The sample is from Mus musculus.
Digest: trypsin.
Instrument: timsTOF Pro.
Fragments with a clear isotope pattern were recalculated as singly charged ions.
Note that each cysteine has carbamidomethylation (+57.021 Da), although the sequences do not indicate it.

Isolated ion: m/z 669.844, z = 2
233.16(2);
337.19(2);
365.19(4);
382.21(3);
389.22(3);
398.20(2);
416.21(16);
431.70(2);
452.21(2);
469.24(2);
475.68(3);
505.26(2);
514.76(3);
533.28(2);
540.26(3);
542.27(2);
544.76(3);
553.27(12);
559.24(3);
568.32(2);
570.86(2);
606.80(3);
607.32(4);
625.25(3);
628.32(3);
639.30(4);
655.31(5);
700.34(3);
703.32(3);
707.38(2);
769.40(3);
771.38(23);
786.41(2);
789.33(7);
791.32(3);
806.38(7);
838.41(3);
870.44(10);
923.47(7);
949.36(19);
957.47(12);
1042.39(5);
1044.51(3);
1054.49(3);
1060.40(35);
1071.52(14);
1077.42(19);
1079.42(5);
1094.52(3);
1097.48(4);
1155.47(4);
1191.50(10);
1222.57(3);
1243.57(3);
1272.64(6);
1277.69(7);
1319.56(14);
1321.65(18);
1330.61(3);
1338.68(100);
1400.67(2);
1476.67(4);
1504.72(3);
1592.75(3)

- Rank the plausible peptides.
  GPINSVAFHPDGK - 99%

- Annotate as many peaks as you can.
  382.21 -> b4; 398.20 -> y4-H2O; 416.21 -> y4; 452.21 -> b5-NH3; 469.24 -> b5; 553.27 -> y5; 700.34 -> y6; 771.38 -> y7; 786.41 -> b8; 870.44 -> y8; 923.47 -> b9; 957.47 -> y9; 1054.49 -> y10-NH3; 1071.52 -> y10; 1338.68 -> p